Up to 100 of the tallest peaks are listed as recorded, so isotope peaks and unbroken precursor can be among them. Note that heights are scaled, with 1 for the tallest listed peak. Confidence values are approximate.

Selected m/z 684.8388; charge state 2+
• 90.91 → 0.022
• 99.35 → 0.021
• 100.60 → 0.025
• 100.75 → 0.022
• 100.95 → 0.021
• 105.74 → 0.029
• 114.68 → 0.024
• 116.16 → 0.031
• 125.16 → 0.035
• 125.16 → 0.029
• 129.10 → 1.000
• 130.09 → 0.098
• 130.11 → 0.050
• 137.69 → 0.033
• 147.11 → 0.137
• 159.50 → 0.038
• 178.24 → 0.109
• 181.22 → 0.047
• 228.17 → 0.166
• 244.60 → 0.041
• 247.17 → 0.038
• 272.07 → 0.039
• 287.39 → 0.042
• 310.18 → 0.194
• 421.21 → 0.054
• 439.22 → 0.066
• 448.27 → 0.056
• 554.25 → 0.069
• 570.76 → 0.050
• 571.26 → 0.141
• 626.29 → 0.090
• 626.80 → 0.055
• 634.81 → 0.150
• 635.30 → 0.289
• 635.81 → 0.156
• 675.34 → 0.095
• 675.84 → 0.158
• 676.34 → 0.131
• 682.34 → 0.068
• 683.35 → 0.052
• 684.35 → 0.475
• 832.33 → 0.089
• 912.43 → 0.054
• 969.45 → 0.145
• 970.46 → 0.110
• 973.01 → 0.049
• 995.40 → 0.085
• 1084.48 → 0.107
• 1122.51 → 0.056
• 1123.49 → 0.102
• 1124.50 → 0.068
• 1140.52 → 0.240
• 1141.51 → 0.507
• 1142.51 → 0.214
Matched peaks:
y1 +K	147.11
y2 +Y	310.18
y3 +E	439.22
y4 +D	554.25
y5 +K	682.34
y7 +TE	912.43
y8 +G	969.45
y9 +N(deam)	1084.48
y10 +G	1141.51
y10++	571.26
y11++ +K	635.30
b2 +VK	228.17
y1-H2O	129.10
y1-NH3	130.09
y3-H2O	421.21
y10-H2O	1123.49
y11-H2O++	626.29
precursor-H2O++	675.84
y1-H2O isotope	130.11
y11-H2O++ isotope	626.80
y11++ isotope	635.81
precursor-H2O++ isotope	676.34
y5 isotope	683.35
y8 isotope	970.46
y10-H2O isotope	1124.50
y10 isotope	1142.51
Best candidate: VKGN(deam)GTEKDEYK
Certainty: 0.98
Molecular formula: C58H93N15O23; Mass error: +4.5 ppm; Matched intensity: 68%; Backbone bonds with an ion: 10 of 11; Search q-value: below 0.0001; Precursor neutral mass: 1367.663 Da

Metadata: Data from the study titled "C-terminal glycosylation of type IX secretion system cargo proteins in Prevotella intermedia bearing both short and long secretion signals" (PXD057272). The biological source of the sample is Prevotella intermedia ATCC 25611 = DSM 20706. Anaerobic culture 24 h; membrane, vesicle and culture fluid fractions; partial TFMS deglycosylation; SDS-PAGE into 12 gel segments, in-gel trypsin digestion; nanoLC-MS/MS on Orbitrap Fusion Lumos with FAIMS (-25/-45 V), HCD and targeted CID. Sample details: strain: ATCC 25611; medium: brain-heart infusion and tryptic soy broth with hemin, vitamin K and cysteine; time: 24 h growth. enzyme=trypsin. Analysis was carried out on Orbitrap Fusion Lumos.